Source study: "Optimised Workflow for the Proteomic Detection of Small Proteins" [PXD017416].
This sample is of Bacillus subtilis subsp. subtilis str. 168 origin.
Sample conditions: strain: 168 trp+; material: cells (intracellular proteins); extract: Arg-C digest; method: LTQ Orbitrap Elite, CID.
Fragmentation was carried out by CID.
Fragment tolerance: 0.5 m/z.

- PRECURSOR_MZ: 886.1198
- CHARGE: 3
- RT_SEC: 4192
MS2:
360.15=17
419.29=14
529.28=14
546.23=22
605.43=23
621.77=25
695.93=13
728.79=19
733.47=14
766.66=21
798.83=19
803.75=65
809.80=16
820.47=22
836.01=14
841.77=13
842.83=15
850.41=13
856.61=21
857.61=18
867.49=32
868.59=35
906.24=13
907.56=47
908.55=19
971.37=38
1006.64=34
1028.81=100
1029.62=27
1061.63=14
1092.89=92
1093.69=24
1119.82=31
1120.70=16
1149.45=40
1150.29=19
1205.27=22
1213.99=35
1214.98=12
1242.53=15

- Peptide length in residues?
  Residues: 23.

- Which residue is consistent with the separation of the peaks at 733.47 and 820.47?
  The distance between the peaks is 87.00, which fits the residue mass of serine (S), 87.03.

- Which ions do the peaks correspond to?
  360.15 -> b3 | 419.29 -> y3 | 605.43 -> y5 | 695.93 -> b12 2+ | 728.79 -> y19 3+ | 733.47 -> y6 | 766.66 -> y20 3+ | 798.83 -> y14 2+ | 809.80 -> y21 3+ | 820.47 -> y7 | 842.83 -> y22 3+ | 907.56 -> y8 | 908.55 -> y8 iso1 | 971.37 -> y17 2+ | 1006.64 -> y9 | 1028.81 -> y18 2+ | 1061.63 -> b9 | 1092.89 -> y19 2+ | 1119.82 -> b20 2+ or y10 | 1149.45 -> y20 2+ | 1213.99 -> y21 2+

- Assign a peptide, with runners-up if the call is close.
  MVEIKDMVDTVEFLVSSKADMIR - 99%

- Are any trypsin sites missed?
  The chain stayed uncut after K5 and K18, which makes 2.